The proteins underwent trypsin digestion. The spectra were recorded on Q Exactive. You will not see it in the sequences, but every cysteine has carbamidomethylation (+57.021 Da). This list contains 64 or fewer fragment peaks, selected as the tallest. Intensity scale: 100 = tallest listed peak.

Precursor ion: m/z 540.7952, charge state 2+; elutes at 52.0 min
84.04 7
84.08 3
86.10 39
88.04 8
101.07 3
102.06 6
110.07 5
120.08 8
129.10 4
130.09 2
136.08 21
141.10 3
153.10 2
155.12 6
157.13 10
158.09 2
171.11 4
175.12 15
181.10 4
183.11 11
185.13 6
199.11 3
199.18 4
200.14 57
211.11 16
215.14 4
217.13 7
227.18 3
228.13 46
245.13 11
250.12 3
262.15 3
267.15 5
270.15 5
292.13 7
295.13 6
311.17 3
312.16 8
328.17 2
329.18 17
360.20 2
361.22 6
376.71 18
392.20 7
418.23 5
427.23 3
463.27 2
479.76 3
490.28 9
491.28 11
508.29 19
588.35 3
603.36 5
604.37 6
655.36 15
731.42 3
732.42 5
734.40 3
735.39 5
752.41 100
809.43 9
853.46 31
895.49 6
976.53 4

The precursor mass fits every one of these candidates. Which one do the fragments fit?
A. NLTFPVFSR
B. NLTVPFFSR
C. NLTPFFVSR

Candidate C. Matched b and y ions by option: 9 for A, 8 for B and 11 for C.

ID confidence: 99%
Peak labels: {"immonium L/I": 86.10, "immonium F": 120.08, "y1-NH3": 158.09, "internal-TP-CO": 171.11, "y1": 175.12, "internal-TP-H2O": 181.10, "internal-TP": 199.11, "a2": 200.14, "b2-NH3": 211.11, "internal-LT": 215.14, "b2": 228.13, "y2-NH3": 245.13, "y2": 262.15, "b3-H2O": 311.17, "b3-NH3": 312.16, "b3": 329.18, "y3": 361.22, "y6²⁺": 376.71, "internal-PFF": 392.20, "y7-H2O²⁺": 418.23, "y7²⁺": 427.23, "y4-H2O": 490.28, "y4": 508.29, "y5": 655.36, "y6-H2O": 734.40, "y6-NH3": 735.39, "y6": 752.41, "y7": 853.46}